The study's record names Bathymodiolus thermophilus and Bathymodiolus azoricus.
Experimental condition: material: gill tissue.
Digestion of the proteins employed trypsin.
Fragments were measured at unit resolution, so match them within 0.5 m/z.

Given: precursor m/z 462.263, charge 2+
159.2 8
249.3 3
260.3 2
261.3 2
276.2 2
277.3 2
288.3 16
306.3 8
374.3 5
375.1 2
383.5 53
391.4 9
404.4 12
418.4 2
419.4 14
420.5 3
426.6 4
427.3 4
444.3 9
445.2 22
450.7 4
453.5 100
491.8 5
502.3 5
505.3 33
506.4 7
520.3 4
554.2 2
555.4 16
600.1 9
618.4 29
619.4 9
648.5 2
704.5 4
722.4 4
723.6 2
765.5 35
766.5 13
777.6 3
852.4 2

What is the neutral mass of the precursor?
Neutral mass: 922.511 Da; formula: (m/z − 1.00728) × 2.

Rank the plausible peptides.
ASFLTSVAK
Conf.: 0.99
Close rivals: n/a

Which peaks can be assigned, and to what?
| m/z | ion |
|---|---|
| 159.2 | b2 |
| 288.3 | b3-18 |
| 306.3 | b3 |
| 383.5 | y7^2 |
| 391.4 | a4 |
| 404.4 | y4 |
| 419.4 | b4 |
| 420.5 | b4 13C |
| 453.5 | precursor-18^2 |
| 502.3 | b5-18 |
| 505.3 | y5 |
| 506.4 | y5 13C |
| 520.3 | b5 |
| 618.4 | y6 |
| 619.4 | y6 13C |
| 765.5 | y7 |
| 766.5 | y7 13C |
| 777.6 | b8 |
| 852.4 | y8 |

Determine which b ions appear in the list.
b2, b3, b4, b5 and b8.